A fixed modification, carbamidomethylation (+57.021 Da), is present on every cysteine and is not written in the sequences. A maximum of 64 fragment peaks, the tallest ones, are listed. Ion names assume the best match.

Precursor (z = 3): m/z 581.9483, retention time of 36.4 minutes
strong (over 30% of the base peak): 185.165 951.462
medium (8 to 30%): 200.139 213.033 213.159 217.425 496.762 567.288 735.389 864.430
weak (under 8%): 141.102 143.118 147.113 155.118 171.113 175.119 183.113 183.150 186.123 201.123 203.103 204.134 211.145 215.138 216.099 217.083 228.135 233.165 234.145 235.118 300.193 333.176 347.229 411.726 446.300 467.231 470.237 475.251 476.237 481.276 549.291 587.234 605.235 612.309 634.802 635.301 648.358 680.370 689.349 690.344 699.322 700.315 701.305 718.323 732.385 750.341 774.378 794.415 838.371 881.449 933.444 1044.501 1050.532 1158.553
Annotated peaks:
147.113	y(1)
204.134	y(2)
333.176	y(3)
470.237	y(4)
567.288	y(5)
680.370	y(6)
794.415	y(7)
881.449	y(8)
1044.501	y(9)
1158.553	y(10)
228.135	b(2)
186.123	y(2)-H2O
864.430	y(8)-NH3
634.802	y(11)-H2O(2+)
635.301	y(11)-NH3(2+)
699.322	y(12)-H2O(2+)
750.341	y(13)-NH3(2+)
200.139	a(2)
Potential peptides: {"NLTEQNYSNIPHEGK": "firm, 99%"}
Modified residues: none | Backbone bonds with an ion: 11 of 14 | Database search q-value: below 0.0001 | Protein's organism: Bos taurus | Precursor neutral mass: 1742.823 Da
Further peaks fit a co-eluting peptide: LVSESSDVLSK, charge 2, m/z 582.31; its peaks: b(2) 213.159, y(2) 234.145, b(3) 300.193, y(3) 347.229, y(4) 446.300, y(6) 648.358, b(7) 718.323, y(7) 735.389, y(9) 951.462, y(10) 1050.532

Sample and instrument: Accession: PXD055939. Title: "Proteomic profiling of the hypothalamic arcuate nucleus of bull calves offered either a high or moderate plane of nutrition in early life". The sample originates from Bos taurus. Proteins were cut into peptides with trypsin. Data were collected with HCD fragmentation on Q Exactive HF.